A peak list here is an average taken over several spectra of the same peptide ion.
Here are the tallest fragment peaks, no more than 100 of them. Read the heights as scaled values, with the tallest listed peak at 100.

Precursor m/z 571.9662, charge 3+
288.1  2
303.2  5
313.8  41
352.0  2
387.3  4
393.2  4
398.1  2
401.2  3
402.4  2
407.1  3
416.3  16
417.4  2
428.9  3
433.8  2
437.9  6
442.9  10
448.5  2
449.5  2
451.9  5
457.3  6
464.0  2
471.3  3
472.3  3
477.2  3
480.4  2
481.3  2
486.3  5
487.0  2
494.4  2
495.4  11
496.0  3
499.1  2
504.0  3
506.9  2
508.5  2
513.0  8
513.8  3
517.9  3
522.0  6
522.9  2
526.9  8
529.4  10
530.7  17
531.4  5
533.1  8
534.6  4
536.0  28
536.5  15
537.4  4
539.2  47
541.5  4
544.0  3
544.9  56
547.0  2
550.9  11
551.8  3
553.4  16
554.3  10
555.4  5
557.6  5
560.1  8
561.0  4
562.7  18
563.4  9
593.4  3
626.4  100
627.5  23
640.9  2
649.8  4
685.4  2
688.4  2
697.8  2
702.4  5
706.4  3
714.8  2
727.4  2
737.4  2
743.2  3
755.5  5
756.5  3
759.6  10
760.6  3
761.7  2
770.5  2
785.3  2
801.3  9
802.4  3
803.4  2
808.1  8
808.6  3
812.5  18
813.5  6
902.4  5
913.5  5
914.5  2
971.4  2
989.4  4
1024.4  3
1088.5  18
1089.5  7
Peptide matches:
  VPM(ox)KDDVTGEPLIQR: high, 99%
PTMs: oxidation on M3
Elemental formula: C73H124N20O25S
Calculated monoisotopic mass: 1712.8767 Da
Cleavages seen: 10 of 14
Order taken from the database: M3-D6, Q14-R15
Peak identities:
ion	m/z
y2	303.2
y3	416.3
y4	529.4
y5	626.4
y5^2	313.8
y6	755.5
y7	812.5
y8	913.5
y13^2	759.6
y14^2	808.1
y14^3	539.2
b6	702.4
b7	801.3
b8	902.4
b10	1088.5
b10^2	544.9
b13^2	706.4
y6-H2O	737.4
b8-H2O^2	442.9
b10-H2O^2	536.0
y3 isotope	417.4
y5 isotope	627.5
y6 isotope	756.5
b7 isotope	802.4
y7 isotope	813.5
y8 isotope	914.5
b10 isotope	1089.5

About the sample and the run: Sample origin: Schizosaccharomyces pombe. The spectra were recorded with CID fragmentation. The fragment scans are low resolution (about ±0.5 m/z).